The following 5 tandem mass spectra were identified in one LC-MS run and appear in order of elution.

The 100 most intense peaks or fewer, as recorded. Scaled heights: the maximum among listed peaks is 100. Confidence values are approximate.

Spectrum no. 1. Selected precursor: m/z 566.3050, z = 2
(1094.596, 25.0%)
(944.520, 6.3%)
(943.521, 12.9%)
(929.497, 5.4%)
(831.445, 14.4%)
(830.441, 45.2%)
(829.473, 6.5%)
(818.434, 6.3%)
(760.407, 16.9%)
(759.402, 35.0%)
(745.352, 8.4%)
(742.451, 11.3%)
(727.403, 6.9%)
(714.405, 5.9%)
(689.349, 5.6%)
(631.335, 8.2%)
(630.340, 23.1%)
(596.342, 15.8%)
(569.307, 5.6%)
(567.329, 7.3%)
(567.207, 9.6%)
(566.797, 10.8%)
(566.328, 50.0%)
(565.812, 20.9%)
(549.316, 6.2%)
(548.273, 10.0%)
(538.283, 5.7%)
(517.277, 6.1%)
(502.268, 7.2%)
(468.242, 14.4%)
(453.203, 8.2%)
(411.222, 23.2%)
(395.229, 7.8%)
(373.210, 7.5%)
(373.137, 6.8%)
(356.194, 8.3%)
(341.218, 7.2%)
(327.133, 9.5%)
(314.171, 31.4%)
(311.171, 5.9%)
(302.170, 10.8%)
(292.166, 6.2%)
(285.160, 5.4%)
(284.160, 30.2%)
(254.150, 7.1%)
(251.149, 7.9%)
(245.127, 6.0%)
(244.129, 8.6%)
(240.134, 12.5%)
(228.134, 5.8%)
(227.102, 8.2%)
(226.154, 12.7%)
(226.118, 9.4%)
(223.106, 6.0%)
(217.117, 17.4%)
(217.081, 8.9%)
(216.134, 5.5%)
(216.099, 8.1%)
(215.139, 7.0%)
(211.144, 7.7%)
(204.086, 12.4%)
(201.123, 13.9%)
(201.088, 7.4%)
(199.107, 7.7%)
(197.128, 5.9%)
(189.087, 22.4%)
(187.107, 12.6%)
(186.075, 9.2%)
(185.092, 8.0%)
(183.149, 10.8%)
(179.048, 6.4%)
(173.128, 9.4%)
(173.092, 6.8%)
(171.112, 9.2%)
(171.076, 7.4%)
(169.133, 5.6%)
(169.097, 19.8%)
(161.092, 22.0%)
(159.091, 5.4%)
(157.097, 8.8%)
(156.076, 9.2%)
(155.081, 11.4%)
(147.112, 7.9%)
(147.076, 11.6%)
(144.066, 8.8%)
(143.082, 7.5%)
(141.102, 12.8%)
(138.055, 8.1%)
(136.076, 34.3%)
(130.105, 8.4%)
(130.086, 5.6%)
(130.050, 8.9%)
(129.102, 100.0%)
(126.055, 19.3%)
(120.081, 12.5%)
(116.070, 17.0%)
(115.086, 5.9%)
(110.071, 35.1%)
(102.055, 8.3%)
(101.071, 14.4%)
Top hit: TSLAYKGPPPT (secure, 99%)
Identified fragments:
| m/z | ion |
|---|---|
| 830.441 | y8 |
| 759.402 | y7 |
| 136.076 | imm Y |
| 314.171 | y3 |
| 284.160 | b3-H2O |
| 411.222 | y4 |
| 189.087 | b2 |
| 161.092 | a2 |
| 217.117 | y2 |
| 760.407 | y7 isotope |
| 596.342 | y6 |
| 468.242 | y5 |
| 831.445 | y8 isotope |
| 943.521 | y9 |
| 302.170 | b3 |
| 102.055 | y1-H2O |
| 199.107 | y2-H2O |
| 373.210 | b4 |
| 171.076 | b2-H2O |
| 944.520 | y9 isotope |
| 818.434 | b8 |
| 292.166 | int(PPP) |

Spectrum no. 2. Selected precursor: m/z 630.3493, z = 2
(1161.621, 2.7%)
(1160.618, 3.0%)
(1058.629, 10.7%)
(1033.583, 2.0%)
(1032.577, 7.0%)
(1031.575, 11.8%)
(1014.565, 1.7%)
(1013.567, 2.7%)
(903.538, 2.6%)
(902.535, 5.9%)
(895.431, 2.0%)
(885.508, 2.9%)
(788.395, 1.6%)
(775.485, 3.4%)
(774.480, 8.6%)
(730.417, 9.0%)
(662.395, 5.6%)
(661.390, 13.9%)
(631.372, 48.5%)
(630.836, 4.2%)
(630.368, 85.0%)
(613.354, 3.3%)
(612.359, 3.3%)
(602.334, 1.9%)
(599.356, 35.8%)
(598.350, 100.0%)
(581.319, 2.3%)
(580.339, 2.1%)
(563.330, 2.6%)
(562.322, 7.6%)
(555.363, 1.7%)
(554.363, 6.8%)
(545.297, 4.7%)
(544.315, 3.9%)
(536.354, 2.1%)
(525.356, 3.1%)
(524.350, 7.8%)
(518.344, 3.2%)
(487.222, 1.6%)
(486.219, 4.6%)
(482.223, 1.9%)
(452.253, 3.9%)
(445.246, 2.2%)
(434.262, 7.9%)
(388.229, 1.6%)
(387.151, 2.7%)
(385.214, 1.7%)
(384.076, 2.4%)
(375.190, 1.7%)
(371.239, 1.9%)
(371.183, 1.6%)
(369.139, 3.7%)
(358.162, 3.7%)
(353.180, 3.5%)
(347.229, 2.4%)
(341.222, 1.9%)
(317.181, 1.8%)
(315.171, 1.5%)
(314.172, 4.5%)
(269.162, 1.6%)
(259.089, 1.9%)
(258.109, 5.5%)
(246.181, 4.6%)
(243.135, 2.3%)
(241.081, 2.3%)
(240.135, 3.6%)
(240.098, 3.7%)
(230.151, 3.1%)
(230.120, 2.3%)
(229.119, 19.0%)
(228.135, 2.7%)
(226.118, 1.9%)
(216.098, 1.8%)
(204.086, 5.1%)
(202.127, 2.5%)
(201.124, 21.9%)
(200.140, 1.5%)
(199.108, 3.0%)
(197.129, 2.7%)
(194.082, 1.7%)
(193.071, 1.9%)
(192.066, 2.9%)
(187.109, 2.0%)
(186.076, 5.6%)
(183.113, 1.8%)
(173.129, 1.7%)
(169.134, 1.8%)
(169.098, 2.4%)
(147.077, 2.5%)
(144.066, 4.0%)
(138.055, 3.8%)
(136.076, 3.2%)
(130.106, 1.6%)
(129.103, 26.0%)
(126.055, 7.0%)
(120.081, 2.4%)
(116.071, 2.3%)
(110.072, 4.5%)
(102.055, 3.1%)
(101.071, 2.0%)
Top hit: VEEQIVQSTKV (secure, 99%)
Identified fragments:
| m/z | ion |
|---|---|
| 201.124 | a2 |
| 229.119 | b2 |
| 661.390 | y6 |
| 1031.575 | y9 |
| 774.480 | y7 |
| 434.262 | y4 |
| 562.322 | y5 |
| 1032.577 | y9 isotope |
| 902.535 | y8 |
| 662.395 | y6 isotope |
| 545.297 | y5-NH3 |
| 486.219 | b4 |
| 246.181 | y2 |
| 544.315 | y5-H2O |
| 369.139 | int(EEQ-H2O) |
| 358.162 | b3 |
| 775.485 | y7 isotope |
| 102.055 | imm E |
| 1160.618 | y10 |
| 885.508 | y8-NH3 |
| 387.151 | int(EEQ) |
| 1013.567 | y9-H2O |
| 1161.621 | y10 isotope |
| 903.538 | y8 isotope |
| 563.330 | y5 isotope |
| 202.127 | a2 isotope |
| 347.229 | y3 |
| 230.120 | b2 isotope |
| 101.071 | imm Q |
| 1033.583 | y9 2nd isotope |
| 341.222 | int(QIV) |
| 317.181 | int(STK) |
| 1014.565 | y9-H2O isotope |
| 487.222 | b4 isotope |

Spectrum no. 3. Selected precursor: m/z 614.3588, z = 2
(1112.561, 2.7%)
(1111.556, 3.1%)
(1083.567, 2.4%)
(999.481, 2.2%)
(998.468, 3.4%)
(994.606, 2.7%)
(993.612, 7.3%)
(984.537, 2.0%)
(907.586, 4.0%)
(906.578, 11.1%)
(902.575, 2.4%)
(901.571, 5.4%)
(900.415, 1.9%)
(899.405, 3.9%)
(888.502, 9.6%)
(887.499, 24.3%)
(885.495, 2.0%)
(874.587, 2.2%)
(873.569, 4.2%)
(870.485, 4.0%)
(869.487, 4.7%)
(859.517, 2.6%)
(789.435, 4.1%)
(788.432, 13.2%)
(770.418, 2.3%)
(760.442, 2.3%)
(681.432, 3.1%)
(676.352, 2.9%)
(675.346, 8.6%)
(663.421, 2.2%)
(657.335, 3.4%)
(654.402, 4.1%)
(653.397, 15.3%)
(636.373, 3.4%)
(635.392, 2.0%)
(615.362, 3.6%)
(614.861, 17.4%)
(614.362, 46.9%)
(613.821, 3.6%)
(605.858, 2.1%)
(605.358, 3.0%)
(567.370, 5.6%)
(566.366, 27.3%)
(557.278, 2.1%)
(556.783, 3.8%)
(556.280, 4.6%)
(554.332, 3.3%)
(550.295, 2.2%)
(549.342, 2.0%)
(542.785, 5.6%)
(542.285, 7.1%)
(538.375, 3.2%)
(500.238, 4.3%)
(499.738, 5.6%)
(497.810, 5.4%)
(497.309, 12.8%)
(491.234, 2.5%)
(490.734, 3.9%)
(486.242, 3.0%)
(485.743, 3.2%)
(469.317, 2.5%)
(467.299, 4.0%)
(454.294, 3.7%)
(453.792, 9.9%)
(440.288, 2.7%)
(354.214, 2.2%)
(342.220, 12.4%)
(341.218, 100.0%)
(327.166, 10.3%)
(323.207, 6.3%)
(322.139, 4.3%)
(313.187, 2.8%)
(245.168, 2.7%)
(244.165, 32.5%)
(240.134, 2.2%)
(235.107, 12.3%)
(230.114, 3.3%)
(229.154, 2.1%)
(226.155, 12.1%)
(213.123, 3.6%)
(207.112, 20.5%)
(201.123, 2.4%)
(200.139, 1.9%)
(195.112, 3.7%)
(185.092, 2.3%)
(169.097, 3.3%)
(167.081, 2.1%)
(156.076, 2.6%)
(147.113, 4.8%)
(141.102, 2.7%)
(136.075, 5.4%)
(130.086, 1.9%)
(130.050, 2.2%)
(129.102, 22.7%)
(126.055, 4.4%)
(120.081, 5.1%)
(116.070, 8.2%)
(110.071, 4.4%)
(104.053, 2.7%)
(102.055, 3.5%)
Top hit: SFSPKQIVPPK (secure, 99%)
Identified fragments:
| m/z | ion |
|---|---|
| 341.218 | y3 |
| 614.362 | precursor²⁺ |
| 244.165 | y2 |
| 566.366 | int(PKQIV) |
| 887.499 | b8 |
| 129.102 | y1-H2O |
| 207.112 | a2 |
| 614.861 | precursor²⁺ isotope |
| 788.432 | b7 |
| 497.309 | y9²⁺ |
| 342.220 | y3 isotope |
| 235.107 | b2 |
| 226.155 | y2-H2O |
| 906.578 | y8 |
| 453.792 | y8²⁺ |
| 888.502 | b8 isotope |
| 675.346 | b6 |
| 993.612 | y9 |
| 323.207 | y3-H2O |
| 567.370 | int(PKQIV) isotope |
| 497.810 | y9²⁺ isotope |
| 120.081 | imm F |
| 147.113 | y1 |
| 869.487 | b8-H2O |
| 322.139 | b3 |
| 789.435 | b7 isotope |
| 467.299 | int(PKQI) |
| 870.485 | b8-H2O isotope |
| 907.586 | y8 isotope |
| 454.294 | y8²⁺ isotope |
| 195.112 | int(PP) |
| 615.362 | precursor²⁺ 2nd isotope |
| 657.335 | b6-H2O |
| 681.432 | y6 |
| 605.358 | precursor-H2O²⁺ |
| 676.352 | b6 isotope |
| 313.187 | int(SPK) |
| 440.288 | y4 |
| 245.168 | y2 isotope |
| 469.317 | int(KQIV) |
| 770.418 | b7-H2O |
| 185.092 | int(SP) |
| 663.421 | int(PKQIVP) |
| 354.214 | int(PKQ) |
| 605.858 | precursor-H2O²⁺ isotope |
| 167.081 | int(SP-H2O) |
| 130.086 | y1-NH3 |

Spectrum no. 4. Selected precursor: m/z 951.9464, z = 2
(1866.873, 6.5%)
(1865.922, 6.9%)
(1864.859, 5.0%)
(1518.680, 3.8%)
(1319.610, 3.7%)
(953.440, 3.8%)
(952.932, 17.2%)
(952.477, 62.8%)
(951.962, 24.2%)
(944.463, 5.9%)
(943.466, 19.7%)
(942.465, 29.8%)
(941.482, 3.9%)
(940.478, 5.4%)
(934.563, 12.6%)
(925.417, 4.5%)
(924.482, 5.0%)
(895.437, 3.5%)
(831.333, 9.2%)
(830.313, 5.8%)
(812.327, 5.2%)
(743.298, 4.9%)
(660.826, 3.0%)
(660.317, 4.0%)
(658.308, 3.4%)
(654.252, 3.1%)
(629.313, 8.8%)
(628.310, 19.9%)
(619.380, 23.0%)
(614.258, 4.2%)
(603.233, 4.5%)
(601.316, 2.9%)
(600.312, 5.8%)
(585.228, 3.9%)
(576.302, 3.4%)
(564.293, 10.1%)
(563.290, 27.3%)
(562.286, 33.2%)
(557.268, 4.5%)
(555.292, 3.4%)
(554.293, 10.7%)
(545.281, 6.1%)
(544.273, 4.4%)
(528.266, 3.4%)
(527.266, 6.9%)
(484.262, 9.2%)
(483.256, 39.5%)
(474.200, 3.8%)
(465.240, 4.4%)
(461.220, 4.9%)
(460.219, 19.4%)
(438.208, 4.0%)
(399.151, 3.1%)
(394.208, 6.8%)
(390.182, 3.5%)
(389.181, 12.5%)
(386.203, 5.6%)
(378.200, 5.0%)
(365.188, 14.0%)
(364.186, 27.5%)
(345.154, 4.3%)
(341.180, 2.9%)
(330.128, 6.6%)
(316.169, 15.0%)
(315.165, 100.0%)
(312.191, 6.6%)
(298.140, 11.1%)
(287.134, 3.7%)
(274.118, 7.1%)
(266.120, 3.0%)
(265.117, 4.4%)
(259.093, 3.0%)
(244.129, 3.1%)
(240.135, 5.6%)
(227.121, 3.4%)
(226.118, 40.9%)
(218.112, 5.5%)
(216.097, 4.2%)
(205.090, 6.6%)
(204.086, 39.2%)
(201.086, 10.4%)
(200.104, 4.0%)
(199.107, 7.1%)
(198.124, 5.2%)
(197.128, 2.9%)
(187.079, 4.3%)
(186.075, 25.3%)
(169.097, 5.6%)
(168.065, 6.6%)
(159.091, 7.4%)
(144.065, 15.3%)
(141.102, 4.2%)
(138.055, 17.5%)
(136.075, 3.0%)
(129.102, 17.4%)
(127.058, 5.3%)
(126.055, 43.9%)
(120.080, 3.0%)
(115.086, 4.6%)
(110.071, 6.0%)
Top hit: SWAEESASIPQYAPAPQA (secure, 99%)
Identified fragments:
| m/z | ion |
|---|---|
| 315.165 | y3 |
| 483.256 | y5 |
| 942.465 | y9 |
| 628.310 | int(PQYAPA) |
| 943.466 | y9 isotope |
| 460.219 | int(PQYA) |
| 316.169 | y3 isotope |
| 389.181 | int(PQY) |
| 298.140 | y3-NH3 |
| 554.293 | y6 |
| 201.086 | y2-NH3 |
| 484.262 | y5 isotope |
| 629.313 | int(PQYAPA) isotope |
| 159.091 | imm W |
| 274.118 | b2 |
| 394.208 | int(PAPQ) |
| 330.128 | int(AEE) |
| 944.463 | y9 2nd isotope |
| 386.203 | y4 |
| 240.135 | int(APA) |
| 218.112 | y2 |
| 743.298 | b7-H2O |
| 461.220 | int(PQYA) isotope |
| 603.233 | b5 |
| 557.268 | int(PQYAP) |
| 345.154 | b3 |
| 200.104 | y2-H2O |
| 585.228 | b5-H2O |
| 474.200 | b4 |
| 390.182 | int(PQY) isotope |
| 555.292 | y6 isotope |
| 136.075 | imm Y |

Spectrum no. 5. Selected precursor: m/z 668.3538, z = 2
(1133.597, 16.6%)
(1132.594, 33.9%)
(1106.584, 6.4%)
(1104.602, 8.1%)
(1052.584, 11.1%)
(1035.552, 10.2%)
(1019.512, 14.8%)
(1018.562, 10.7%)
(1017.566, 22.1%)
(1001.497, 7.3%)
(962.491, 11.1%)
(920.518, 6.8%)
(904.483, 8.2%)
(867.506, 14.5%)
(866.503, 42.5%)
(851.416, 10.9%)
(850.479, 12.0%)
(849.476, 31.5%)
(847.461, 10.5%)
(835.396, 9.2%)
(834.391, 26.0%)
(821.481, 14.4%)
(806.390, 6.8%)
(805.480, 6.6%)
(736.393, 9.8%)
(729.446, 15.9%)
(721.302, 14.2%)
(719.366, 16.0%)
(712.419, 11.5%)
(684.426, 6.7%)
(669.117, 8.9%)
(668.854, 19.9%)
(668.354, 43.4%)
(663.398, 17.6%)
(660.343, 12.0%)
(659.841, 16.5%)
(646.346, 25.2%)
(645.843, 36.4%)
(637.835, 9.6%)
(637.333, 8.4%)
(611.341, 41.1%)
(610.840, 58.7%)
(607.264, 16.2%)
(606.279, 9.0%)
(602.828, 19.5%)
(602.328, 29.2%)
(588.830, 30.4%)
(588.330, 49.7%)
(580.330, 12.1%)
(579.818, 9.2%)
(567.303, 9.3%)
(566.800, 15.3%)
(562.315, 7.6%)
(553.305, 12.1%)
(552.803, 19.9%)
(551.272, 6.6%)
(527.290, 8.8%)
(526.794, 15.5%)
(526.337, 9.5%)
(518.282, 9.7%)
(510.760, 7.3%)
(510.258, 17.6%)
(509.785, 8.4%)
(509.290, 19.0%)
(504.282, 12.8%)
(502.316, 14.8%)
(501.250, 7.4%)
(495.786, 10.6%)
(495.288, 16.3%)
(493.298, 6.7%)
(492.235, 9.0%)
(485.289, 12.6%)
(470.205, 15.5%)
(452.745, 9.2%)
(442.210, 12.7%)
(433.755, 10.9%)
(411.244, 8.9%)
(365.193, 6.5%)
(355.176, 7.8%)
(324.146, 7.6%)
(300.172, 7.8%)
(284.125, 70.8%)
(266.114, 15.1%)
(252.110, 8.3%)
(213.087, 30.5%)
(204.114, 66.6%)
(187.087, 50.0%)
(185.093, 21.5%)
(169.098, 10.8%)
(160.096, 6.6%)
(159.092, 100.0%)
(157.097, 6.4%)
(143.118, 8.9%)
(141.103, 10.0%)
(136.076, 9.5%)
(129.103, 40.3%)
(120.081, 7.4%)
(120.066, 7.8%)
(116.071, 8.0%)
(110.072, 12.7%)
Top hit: DPAWHNLKGLW-(-0.98) (secure, 99%)
Identified fragments:
| m/z | ion |
|---|---|
| 159.092 | imm W |
| 284.125 | b3 |
| 204.114 | y1 |
| 610.840 | y10²⁺ |
| 668.354 | precursor²⁺ |
| 866.503 | y7 |
| 611.341 | y10²⁺ isotope |
| 1132.594 | b10 |
| 849.476 | y7-NH3 |
| 213.087 | b2 |
| 602.328 | y10-NH3²⁺ |
| 834.391 | b7 |
| 185.093 | a2 |
| 668.854 | precursor²⁺ isotope |
| 602.828 | y10-NH3²⁺ isotope |
| 510.258 | b9²⁺ |
| 1133.597 | b10 isotope |
| 659.841 | precursor-NH3²⁺ |
| 607.264 | b5 |
| 719.366 | int(PAWHNL) |
| 729.446 | y6 |
| 526.794 | y8²⁺ |
| 470.205 | b4 |
| 566.800 | b10²⁺ |
| 266.114 | b3-H2O |
| 1019.512 | b9 |
| 502.316 | y4 |
| 867.506 | y7 isotope |
| 721.302 | b6 |
| 442.210 | a4 |
| 110.072 | imm H |
| 485.289 | y4-NH3 |
| 850.479 | y7-NH3 isotope |
| 660.343 | precursor-NH3²⁺ isotope |
| 712.419 | y6-NH3 |
| 1052.584 | y8 |
| 962.491 | b8 |
| 433.755 | y7²⁺ |
| 169.098 | int(PA) |
| 1035.552 | y8-NH3 |
| 141.103 | int(PA-CO) |
| 518.282 | y8-NH3²⁺ |
| 567.303 | b10²⁺ isotope |
| 835.396 | b7 isotope |
| 492.235 | int(PAWH) |
| 606.279 | int(PAWHN) |
| 252.110 | int(HN) |
| 1104.602 | a10 |
| 355.176 | int(PAW) |
| 562.315 | y9²⁺ |
| 324.146 | int(WH) |
| 501.250 | b9-H2O²⁺ |
| 510.760 | b9²⁺ isotope |
| 1001.497 | b9-H2O |
| 160.096 | imm W isotope |
| 551.272 | int(WHNL) |
| 365.193 | int(HNL) |
| 1106.584 | y9-NH3 |

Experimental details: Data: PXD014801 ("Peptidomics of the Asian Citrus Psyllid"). The analysed material came from Diaphorina citri. A protease was not used on the sample before the peptides were measured. MS used: Orbitrap Fusion Lumos.